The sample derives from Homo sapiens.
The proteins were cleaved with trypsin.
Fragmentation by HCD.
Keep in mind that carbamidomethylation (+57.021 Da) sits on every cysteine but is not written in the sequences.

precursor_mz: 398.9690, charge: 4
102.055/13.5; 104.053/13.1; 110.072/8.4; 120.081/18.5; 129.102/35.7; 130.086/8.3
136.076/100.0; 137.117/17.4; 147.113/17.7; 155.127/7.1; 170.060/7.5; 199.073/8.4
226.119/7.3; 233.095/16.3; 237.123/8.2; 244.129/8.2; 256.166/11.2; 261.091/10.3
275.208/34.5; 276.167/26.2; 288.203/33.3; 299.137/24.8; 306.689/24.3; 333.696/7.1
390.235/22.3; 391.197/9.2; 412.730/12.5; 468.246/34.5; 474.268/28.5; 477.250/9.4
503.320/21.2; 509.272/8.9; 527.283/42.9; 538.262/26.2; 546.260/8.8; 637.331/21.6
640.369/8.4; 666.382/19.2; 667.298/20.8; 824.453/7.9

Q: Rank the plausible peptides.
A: TPKEAIEGTYIDKK
Certainty: very strong

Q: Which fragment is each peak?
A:
y1+: 147.113
y2+: 275.208
y3+: 390.235
y4+: 503.320
y5+: 666.382
y5++: 333.696
y7+: 824.453
y7++: 412.730
y8++: 477.250
b5+: 527.283
b6+: 640.369
y1-H2O+: 129.102
y1-NH3+: 130.086
y8-H2O++: 468.246
b5-H2O+: 509.272
internal-DK: 244.129
imm E: 102.055
imm Y: 136.076

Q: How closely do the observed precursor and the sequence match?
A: The computed m/z is 398.9687; the error is therefore +0.7 ppm.